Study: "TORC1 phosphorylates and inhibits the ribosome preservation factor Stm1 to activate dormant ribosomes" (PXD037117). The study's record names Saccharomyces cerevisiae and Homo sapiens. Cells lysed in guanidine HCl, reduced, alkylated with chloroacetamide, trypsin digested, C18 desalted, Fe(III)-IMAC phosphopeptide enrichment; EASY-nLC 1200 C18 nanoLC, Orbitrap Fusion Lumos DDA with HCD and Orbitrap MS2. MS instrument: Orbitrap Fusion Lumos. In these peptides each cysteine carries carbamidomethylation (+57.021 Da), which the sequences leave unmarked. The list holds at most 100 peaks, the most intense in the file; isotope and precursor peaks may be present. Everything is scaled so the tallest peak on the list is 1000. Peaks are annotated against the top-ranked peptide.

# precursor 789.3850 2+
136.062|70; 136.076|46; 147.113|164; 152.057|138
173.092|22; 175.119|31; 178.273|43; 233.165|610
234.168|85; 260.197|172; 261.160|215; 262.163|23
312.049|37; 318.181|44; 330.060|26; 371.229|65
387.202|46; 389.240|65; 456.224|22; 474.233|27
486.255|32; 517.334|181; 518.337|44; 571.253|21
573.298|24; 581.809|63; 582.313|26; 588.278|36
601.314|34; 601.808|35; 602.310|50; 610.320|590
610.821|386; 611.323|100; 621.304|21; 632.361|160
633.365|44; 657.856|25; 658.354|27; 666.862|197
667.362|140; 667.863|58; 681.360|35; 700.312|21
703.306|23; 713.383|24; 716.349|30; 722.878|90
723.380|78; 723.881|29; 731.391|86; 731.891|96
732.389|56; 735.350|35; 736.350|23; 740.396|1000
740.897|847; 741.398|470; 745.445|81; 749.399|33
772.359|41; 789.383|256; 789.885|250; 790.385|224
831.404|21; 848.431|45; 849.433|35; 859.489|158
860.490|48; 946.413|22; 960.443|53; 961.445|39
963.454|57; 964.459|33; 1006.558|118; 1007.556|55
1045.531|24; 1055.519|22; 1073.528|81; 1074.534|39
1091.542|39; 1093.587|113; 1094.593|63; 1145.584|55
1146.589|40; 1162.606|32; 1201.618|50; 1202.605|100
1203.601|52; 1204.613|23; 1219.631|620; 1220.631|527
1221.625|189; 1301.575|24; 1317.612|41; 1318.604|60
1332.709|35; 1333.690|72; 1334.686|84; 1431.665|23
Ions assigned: 147.113 [y1]; 233.165 [a2]; 234.168 [a2 isotope]; 260.197 [y2]; 261.160 [b2]; 262.163 [b2 isotope]; 318.181 [b3]; 371.229 [y3-H2O]; 387.202 [b4-H3PO4]; 389.240 [y3]; 474.233 [b5-H3PO4]; 486.255 [int. IDKE]; 517.334 [y4]; 518.337 [y4 isotope]; 581.809 [y10-H3PO4²⁺]; 582.313 [y10-H3PO4²⁺ isotope]; 610.320 [y11-H3PO4²⁺]; 610.821 [y11-H3PO4²⁺ isotope]; 611.323 [y11-H3PO4²⁺ 2nd isotope]; 621.304 [b6-H3PO4]; 632.361 [y5]; 633.365 [y5 isotope]; 666.862 [y12-H3PO4²⁺]; 667.362 [y12-H3PO4²⁺ isotope]; 667.863 [y12-H3PO4²⁺ 2nd isotope]; 735.350 [b7-H3PO4]; 736.350 [b7-H3PO4 isotope]; 740.396 [precursor-H3PO4²⁺]; 740.897 [precursor-H3PO4²⁺ isotope]; 741.398 [precursor-H3PO4²⁺ 2nd isotope]; 745.445 [y6]; 789.383 [precursor²⁺]; 789.885 [precursor²⁺ isotope]; 790.385 [precursor²⁺ 2nd isotope]; 848.431 [b8-H3PO4]; 849.433 [b8-H3PO4 isotope]; 859.489 [y7]; 860.490 [y7 isotope]; 946.413 [b8]; 963.454 [b9-H3PO4]; 964.459 [b9-H3PO4 isotope]; 1006.558 [y8]; 1007.556 [y8 isotope]; 1093.587 [y9]; 1094.593 [y9 isotope]; 1162.606 [y10-H3PO4]; 1219.631 [y11-H3PO4]; 1220.631 [y11-H3PO4 isotope]; 1221.625 [y11-H3PO4 2nd isotope]; 1317.612 [y11]; 1318.604 [y11 isotope]; 1332.709 [y12-H3PO4]; 1333.690 [b12-H3PO4]; 1334.686 [b12-H3PO4 isotope]; 1431.665 [b12]
Candidate peptides:
1) FLGS(+79.97)SFNIDKELK	0.98
Modified residues: phosphorylation on S4
Elemental formula: C69H109N16O24P
Calculated monoisotopic mass: 1576.7538 Da
Precursor error: +1.0 ppm
Backbone bonds with an ion: 11 of 12
Measured neutral mass: 1576.755 Da
Order not shown by the fragments: F1-L2